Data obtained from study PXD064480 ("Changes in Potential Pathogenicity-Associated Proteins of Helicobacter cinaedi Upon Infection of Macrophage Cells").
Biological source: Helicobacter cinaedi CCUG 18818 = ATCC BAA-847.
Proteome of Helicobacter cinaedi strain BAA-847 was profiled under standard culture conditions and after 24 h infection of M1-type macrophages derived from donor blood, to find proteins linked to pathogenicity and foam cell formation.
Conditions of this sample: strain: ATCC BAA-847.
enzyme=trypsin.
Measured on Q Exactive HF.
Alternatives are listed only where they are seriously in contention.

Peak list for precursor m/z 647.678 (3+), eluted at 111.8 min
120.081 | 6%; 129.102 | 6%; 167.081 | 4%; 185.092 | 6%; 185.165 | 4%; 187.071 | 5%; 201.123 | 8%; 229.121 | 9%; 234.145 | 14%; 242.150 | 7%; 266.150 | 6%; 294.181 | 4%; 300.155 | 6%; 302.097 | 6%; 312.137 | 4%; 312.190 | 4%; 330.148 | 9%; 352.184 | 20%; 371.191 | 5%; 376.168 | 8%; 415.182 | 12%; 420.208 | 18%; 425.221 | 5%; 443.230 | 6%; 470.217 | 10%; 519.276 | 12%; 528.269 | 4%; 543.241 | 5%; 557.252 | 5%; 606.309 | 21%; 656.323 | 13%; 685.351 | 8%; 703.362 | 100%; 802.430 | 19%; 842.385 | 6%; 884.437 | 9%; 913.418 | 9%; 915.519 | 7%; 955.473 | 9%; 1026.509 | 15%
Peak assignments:
y1-18	129.102
int(PS-18)	167.081
int(PS)	185.092
int(GE)	187.071
a2	201.123
b2	229.121
y2	234.145
int(LQ)	242.150
int(GEL)	300.155
int(DGE)	302.097
y7(2+)	352.184
int(ELQ)	371.191
b4	415.182
y4	420.208
y5	519.276
b5	528.269
int(PSVGES)	557.252
y6	606.309
b6	656.323
y7-18	685.351
y7	703.362
y8	802.430
b8	884.437
y9	915.519
b9	955.473
b10	1026.509
Top hit: IDGELQLDAAIVPSVGESK (firm)
Molecular formula: C84H141N21O31; Calculated monoisotopic mass: 1940.0102 Da; Intensity explained: 80%; Cleavages seen: 13 of 18; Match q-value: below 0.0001; From protein: Phosphate acetyltransferase (pta, A0AAI8MPI6); Species: Helicobacter cinaedi; Measured neutral mass: 1940.012 Da; Residues the ladder does not order: I1-D2, G3-E4, L7-D8, G16-E17, S18-K19